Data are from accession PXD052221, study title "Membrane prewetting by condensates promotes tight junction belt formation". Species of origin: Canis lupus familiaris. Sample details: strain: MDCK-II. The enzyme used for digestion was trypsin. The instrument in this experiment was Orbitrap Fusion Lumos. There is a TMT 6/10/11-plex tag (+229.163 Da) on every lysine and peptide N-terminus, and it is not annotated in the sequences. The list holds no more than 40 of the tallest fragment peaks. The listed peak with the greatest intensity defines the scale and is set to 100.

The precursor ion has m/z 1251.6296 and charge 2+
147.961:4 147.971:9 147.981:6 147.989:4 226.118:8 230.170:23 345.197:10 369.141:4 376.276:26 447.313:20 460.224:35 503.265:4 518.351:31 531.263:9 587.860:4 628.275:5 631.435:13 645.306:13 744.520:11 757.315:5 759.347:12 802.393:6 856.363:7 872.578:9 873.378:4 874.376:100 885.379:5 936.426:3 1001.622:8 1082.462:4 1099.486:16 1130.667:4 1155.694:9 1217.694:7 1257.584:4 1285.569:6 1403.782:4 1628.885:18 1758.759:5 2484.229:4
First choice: DDANNDPQWSEEQLIAAK (firm, 99%)
Elemental formula: C102[13C]8H170N26[15N]2O38 | Matched intensity: 85% | Bond coverage: 16 of 17 | Neutral mass: 2501.245 Da | Order not fixed by the main ion series: P7-Q8
Ions assigned: 376.276 y1 +K; 447.313 y2 +A; 518.351 y3 +A; 631.435 y4 +I; 744.520 y5 +L; 872.578 y6 +Q; 1001.622 y7 +E; 1130.667 y8 +E; 1217.694 y9 +S; 1403.782 y10 +W; 1628.885 y12 +PQ; 345.197 b1 +D; 460.224 b2 +D; 531.263 b3 +A; 645.306 b4 +N; 759.347 b5 +N; 874.376 b6 +D; 1099.486 b8 +PQ; 1285.569 b9 +W; 628.275 b4-NH3; 856.363 b6-H2O; 1082.462 b8-NH3; 503.265 a3; 226.118 int(PQ); 757.315 int(PQWSEE); 230.170 tag ion